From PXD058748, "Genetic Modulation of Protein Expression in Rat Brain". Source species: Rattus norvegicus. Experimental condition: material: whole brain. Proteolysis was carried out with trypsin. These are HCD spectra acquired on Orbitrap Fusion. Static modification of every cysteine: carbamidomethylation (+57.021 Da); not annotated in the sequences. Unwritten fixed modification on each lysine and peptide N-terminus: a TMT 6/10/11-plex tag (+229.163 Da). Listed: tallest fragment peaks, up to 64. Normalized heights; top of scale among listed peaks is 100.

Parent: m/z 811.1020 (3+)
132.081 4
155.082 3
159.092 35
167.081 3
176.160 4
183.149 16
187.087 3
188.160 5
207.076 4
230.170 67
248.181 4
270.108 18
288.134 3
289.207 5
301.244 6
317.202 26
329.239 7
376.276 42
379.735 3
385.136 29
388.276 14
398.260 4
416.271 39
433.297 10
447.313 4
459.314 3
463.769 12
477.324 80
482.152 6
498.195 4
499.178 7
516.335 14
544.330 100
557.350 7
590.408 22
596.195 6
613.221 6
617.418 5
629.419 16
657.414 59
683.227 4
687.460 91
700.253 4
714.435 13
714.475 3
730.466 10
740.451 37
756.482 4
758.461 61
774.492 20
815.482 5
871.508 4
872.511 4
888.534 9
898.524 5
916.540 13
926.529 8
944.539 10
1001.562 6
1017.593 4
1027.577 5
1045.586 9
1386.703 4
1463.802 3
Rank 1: SVQLTWTPGDDNNSPITK, 0.99
Molecular formula: C101[13C]8H173N25[15N]2O35
Calculated mass: 2430.2796 Da
Precursor error: +1.9 ppm
Bond coverage: 13 of 17
Precursor neutral mass: 2430.284 Da
Ions assigned: y1 376.276, y2 477.324, y3 590.408, y4 687.460, y5 774.492, y6 888.534, y11 1386.703, b1 317.202, b2 416.271, b3 544.330, b4 657.414, b5 758.461, b6 944.539, b7 1045.586, y2-H2O 459.314, y5-H2O 756.482, y6-NH3 871.508, b2-H2O 398.260, b5-H2O 740.451, b6-H2O 926.529, b7-H2O 1027.577, a1 289.207, a2 388.276, a3 516.335, a4 629.419, a5 730.466, a6 916.540, a7 1017.593, internal PG 155.082, internal PGD 270.108, internal TW 288.134, internal PGDD 385.136, internal PGDDN 499.178, internal PGDDNN 613.221, imm(W) 159.092, tag ion 230.170, y6-NH3 iso1 872.511